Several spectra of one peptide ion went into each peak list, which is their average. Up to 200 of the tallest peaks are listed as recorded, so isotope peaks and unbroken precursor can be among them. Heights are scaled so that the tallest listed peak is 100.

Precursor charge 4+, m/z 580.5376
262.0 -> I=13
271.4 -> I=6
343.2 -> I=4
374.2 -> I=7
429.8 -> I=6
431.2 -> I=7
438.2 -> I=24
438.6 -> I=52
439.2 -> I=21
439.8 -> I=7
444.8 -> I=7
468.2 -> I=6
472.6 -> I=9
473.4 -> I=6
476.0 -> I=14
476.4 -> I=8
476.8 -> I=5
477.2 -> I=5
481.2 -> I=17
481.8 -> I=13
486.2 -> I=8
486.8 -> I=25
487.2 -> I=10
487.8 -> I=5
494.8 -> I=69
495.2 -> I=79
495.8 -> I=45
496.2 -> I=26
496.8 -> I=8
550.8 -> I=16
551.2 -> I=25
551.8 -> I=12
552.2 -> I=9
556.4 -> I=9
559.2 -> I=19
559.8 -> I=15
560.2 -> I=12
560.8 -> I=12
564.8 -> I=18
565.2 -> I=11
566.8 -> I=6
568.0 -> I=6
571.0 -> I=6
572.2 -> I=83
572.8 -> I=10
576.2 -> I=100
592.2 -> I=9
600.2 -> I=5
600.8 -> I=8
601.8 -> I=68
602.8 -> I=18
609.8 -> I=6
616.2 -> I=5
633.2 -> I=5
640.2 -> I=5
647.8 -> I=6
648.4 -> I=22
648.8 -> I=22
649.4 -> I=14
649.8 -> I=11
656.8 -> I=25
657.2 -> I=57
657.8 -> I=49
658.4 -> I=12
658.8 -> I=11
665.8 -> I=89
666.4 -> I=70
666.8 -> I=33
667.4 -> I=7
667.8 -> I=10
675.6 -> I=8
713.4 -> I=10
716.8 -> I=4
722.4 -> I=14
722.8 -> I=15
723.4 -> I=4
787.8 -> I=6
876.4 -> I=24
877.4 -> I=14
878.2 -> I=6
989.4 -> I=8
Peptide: M(+15.99)EKDLNELQTLIEAHFESR, 0.99
PTMs: oxidation on M1
Elemental formula: C99H159N27O35S
Intensity explained: 30%
Order not shown by the fragments: M1-L5, N6-E7, I12-E17, S18-R19
Labelled peaks:
262.0,y2 +SR
494.8,y8²⁺
551.2,y9²⁺ +L
601.8,y10²⁺ +T
665.8,y11²⁺ +Q
722.4,y12²⁺ +L
633.2,b5
876.4,b7 +NE
989.4,b8 +L
559.2,b9²⁺ +Q
609.8,b10²⁺ +T
616.2,b5-NH3
600.8,y15³⁺ or b10-H2O²⁺
576.2,precursor-H2O⁴⁺
877.4,b7 iso1

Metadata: Source species: Danio rerio. Fragmentation used: CID. Fragment m/z values are accurate only to about 0.5.